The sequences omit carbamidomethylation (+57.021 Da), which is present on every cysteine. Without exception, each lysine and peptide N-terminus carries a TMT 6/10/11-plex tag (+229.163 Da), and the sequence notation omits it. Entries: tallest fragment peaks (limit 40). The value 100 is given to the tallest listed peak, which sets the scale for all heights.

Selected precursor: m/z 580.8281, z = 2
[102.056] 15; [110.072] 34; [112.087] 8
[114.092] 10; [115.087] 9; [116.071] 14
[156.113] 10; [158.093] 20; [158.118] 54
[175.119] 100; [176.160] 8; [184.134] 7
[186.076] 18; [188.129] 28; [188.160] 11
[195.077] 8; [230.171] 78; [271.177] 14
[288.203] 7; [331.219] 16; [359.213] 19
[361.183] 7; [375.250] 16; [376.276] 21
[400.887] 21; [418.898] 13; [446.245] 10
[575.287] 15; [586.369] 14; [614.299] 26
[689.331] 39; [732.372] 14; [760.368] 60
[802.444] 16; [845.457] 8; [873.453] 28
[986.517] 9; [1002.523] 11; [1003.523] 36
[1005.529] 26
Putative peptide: ESENAIIR - 0.99
Modifications: only the fixed ones
Calculated monoisotopic mass: 1159.6400 Da
Matched intensity: 55%
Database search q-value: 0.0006
Measured neutral mass: 1159.642 Da
Stretches of unproven order: none
What each peak is:
| m/z | ion |
|---|---|
| 102.056 | imm E |
| 112.087 | imm R-NH3 |
| 158.093 | y1-NH3+ |
| 175.119 | y1+ |
| 230.171 | whole tag |
| 271.177 | y2-NH3+ |
| 288.203 | y2+ |
| 331.219 | a1+ |
| 359.213 | b1+ |
| 446.245 | b2+ |
| 575.287 | b3+ |
| 586.369 | y5+ |
| 689.331 | b4+ |
| 732.372 | a5+ |
| 760.368 | b5+ |
| 802.444 | y7+ |
| 845.457 | a6+ |
| 873.453 | b6+ |

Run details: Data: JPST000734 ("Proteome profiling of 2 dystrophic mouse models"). Organism: Mus musculus. Recorded for this sample: strain: C57BL/6 background; material: tibialis anterior muscle; health: mixed: healthy and Duchenne muscular dystrophy models; time: 16 weeks of age; multiplexed genotypes: wild type, mdx, mdx52 (3 mice each); fraction: IEF fraction 45. Enzymatic digestion was performed using trypsin. Fragmentation was carried out by HCD, with Q Exactive as the instrument.